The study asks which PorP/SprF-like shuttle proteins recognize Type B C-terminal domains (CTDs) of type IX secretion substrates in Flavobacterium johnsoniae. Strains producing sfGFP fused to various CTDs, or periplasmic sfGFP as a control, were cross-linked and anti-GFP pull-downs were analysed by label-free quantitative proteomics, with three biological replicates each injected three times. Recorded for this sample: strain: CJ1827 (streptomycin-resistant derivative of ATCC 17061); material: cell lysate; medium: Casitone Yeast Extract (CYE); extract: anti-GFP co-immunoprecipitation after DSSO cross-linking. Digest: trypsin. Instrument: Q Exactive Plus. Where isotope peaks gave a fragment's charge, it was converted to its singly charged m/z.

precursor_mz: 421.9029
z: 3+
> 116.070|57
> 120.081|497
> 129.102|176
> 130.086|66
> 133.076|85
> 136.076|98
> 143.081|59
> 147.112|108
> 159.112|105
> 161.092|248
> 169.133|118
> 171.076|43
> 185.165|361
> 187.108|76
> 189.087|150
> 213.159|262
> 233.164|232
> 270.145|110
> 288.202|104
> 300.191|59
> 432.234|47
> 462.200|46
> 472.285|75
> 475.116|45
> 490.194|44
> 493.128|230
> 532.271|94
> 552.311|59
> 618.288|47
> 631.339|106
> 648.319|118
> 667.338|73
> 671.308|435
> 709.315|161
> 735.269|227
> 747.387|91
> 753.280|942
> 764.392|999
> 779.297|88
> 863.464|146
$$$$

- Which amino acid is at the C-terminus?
  That is lysine (K).

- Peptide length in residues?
  It contains 11 residues.

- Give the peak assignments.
  147.112: y1, 552.311: y4, 667.338: y5, 764.392: y6, 863.464: y7, 432.234: y7 2+, 189.087: b2, 129.102: y1-H2O, 130.086: y1-NH3, 171.076: b2-H2O, 270.145: b3-H2O, 161.092: a2, 300.191: internal-SVI, 490.194: internal-PDNY, 618.288: internal-PDNYK, 136.076: immonium Y

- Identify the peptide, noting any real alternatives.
  TSVIVPDNYKK
Posterior probability: 0.99

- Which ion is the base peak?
  The ion y6 gives the peak at m/z 764.392; it corresponds to the last 6 residues (PDNYKK), charge 1+.

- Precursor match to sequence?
  Expected m/z 421.9030; deviation -0.1 ppm.

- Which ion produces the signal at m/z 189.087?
  m/z 189.087 represents b2, namely the first 2 residues (TS), charge 1+.